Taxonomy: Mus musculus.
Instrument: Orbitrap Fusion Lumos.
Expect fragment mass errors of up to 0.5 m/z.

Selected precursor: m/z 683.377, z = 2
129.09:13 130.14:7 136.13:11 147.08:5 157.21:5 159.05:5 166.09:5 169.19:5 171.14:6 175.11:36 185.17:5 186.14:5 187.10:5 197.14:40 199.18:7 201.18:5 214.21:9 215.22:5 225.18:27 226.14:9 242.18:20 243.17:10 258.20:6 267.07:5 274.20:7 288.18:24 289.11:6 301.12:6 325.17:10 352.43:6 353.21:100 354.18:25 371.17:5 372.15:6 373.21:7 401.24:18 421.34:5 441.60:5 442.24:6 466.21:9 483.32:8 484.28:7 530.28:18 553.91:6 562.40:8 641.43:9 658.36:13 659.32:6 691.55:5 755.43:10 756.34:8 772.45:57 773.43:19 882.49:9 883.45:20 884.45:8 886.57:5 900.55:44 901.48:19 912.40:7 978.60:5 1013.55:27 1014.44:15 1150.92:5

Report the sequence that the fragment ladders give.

Precursor m/z = 683.377, charge = 2+, neutral mass = 1364.739 Da.

y series read C-terminus first; origin at water plus a proton (19.018):
y1 175.11: +156.09 = R
y2 288.18: +113.07 = L/I
y3 401.24: +113.06 = L/I
y4 530.28: +129.04 = E
y5 658.36: +128.08 = K/Q
y6 772.45: +114.09 = N
y7 900.55: +128.10 = K/Q
y8 1013.55: +113.00 = L/I
Spacing between the final y ion and MH+: 352.20 = a gap that this step does not resolve

From the N-terminus, the b series, with one proton (1.007) as its origin:
b2 225.18: +224.17 = a gap, perhaps H + S
b3 353.21: +128.03 = K/Q
b4 466.21: +113.00 = L/I

Partial sequence: [224.17](K/Q)L(K/Q)N(K/Q)ELLR. Mass does not tell L from I, so L stands for either.

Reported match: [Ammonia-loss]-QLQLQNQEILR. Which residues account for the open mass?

224.17: [Ammonia-loss]-QL, 224.116 by calculation
Calculated mass 1364.741 Da; observed 1364.739 Da.

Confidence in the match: 99%
Labelled peaks:
* 175.11 = y1
* 197.14 = a2
* 225.18 = b2
* 288.18 = y2
* 325.17 = a3
* 353.21 = b3
* 354.18 = b3 13C
* 401.24 = y3
* 466.21 = b4
* 530.28 = y4
* 641.43 = y5-NH3
* 658.36 = y5
* 659.32 = y5 13C
* 755.43 = y6-NH3
* 772.45 = y6
* 773.43 = y6 13C
* 882.49 = y7-H2O
* 883.45 = y7-NH3
* 884.45 = y7-NH3 13C
* 900.55 = y7
* 901.48 = y7 13C
* 1013.55 = y8
* 1014.44 = y8 13C